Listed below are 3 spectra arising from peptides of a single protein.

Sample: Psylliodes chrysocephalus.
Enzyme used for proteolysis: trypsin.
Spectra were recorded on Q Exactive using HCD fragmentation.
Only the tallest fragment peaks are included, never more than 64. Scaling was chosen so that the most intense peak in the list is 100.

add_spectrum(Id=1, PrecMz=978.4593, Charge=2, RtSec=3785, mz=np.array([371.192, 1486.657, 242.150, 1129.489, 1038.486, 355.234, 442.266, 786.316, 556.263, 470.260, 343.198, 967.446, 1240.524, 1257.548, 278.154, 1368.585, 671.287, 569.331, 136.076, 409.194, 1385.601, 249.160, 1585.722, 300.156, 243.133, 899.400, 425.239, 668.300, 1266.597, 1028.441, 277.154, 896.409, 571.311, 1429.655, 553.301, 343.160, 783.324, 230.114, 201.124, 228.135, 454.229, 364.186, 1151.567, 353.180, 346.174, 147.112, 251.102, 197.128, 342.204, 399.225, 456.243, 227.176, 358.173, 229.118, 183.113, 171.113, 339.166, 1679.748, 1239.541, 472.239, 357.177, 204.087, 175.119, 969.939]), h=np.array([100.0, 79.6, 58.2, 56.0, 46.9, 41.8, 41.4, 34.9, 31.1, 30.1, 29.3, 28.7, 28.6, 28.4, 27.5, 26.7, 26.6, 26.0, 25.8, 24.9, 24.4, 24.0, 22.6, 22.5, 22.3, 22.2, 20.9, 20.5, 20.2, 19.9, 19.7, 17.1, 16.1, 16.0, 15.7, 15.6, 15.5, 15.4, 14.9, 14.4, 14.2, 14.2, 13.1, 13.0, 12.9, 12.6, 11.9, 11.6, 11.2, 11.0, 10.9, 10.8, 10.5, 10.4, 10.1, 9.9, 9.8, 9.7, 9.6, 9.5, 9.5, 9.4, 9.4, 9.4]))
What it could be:
  AGLEVTQQTEIDDFMMK (confidence 0.99)
Assignments:
y1+ 147.112
internal-GL 171.113
internal-VT-H2O 183.113
internal-VT 201.124
internal-EV 229.118
internal-TQ 230.114
b3+ 242.150
internal-LE 243.133
y2+ 278.154
internal-GLE 300.156
internal-LEV 342.204
a4+ 343.198
b4-H2O+ 353.180
internal-TQQ 358.173
b4+ 371.192
internal-GLEV 399.225
y3+ 409.194
a5+ 442.266
b5+ 470.260
internal-QTEI 472.239
b6-H2O+ 553.301
y4+ 556.263
b6+ 571.311
y5+ 671.287
y6+ 786.316
y7+ 899.400
precursor-NH3++ 969.939
y8+ 1028.441
y9+ 1129.489
y10-H2O+ 1239.541
y10-NH3+ 1240.524
y10+ 1257.548
y11-NH3+ 1368.585
y11+ 1385.601
y12+ 1486.657
y13+ 1585.722

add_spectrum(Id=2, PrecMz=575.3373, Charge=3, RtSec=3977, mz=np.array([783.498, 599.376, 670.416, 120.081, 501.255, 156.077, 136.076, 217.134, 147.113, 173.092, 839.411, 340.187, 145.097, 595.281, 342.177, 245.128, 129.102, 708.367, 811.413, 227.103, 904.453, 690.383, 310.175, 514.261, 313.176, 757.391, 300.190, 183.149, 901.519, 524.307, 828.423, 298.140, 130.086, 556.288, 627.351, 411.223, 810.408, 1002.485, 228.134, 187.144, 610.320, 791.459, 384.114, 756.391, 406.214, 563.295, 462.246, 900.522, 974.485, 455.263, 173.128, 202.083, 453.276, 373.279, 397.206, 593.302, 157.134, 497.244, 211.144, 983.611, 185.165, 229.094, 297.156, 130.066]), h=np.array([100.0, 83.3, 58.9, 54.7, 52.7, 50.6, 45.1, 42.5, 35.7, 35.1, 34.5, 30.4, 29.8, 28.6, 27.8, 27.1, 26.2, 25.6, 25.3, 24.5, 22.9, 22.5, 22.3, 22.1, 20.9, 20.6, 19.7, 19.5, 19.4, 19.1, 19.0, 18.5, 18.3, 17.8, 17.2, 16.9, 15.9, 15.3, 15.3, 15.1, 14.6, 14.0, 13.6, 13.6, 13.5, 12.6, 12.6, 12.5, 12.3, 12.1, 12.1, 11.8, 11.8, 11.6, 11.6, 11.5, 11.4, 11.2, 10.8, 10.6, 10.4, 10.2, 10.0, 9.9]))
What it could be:
  TAINNINSIIAPELIK (confidence 0.99)
Assignments:
y1-H2O+ 129.102
y1-NH3+ 130.086
a2+ 145.097
y1+ 147.113
b2+ 173.092
y3++ 187.144
internal-APE 298.140
y5++ 300.190
internal-PEL 340.187
internal-INN 342.177
y3+ 373.279
internal-IAPE 411.223
internal-INNI 455.263
b5+ 514.261
y5+ 599.376
b6-NH3+ 610.320
b6+ 627.351
y6+ 670.416
y7+ 783.498
b8-H2O+ 810.408
b8+ 828.423
y9+ 983.611

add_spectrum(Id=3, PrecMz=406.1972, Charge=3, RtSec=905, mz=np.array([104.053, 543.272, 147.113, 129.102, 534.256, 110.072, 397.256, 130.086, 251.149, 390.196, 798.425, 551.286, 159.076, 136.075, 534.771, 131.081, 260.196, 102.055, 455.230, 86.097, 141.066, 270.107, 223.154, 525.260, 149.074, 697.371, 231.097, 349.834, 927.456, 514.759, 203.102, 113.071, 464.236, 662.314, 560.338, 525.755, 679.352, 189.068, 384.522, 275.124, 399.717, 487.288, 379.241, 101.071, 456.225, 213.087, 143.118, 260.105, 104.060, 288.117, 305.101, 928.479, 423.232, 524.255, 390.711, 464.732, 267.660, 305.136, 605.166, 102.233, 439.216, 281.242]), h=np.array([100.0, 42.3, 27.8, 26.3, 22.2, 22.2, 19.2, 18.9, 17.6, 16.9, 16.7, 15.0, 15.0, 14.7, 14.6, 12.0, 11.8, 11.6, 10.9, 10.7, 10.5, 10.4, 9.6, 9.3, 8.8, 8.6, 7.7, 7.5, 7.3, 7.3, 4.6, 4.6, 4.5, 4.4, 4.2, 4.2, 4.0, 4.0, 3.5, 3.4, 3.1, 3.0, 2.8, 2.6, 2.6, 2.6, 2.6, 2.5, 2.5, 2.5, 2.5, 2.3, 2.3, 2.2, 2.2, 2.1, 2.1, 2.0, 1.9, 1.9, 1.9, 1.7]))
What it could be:
  MGTETYHHLK (confidence 0.99)
Assignments:
imm L/I 86.097
imm E 102.055
imm M 104.053
imm H 110.072
y1-H2O+ 129.102
y1-NH3+ 130.086
internal-GT-CO 131.081
imm Y 136.075
internal-GT-H2O 141.066
y1+ 147.113
internal-GT 159.076
b2+ 189.068
internal-TE-CO 203.102
internal-TE-H2O 213.087
internal-HL-CO 223.154
internal-TE 231.097
internal-HL 251.149
y2+ 260.196
y4++ 267.660
internal-GTE-H2O 270.107
internal-HH 275.124
internal-GTE 288.117
y3-H2O+ 379.241
y6-H2O++ 390.711
y3+ 397.256
y6++ 399.717
y7-H2O++ 455.230
y7++ 464.236
y8++ 514.759
y9++ 543.272
y5+ 697.371
y6+ 798.425
y7+ 927.456

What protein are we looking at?
Enolase (PSYICH_LOCUS12029, A0A9P0GK15).

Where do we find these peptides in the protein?
TAINNINSIIAPELIK (130-145), AGLEVTQQTEIDDFMMK (146-162), MGTETYHHLK (250-259).

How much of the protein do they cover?
The peptides include 43 of the 499 residues of the protein (9%).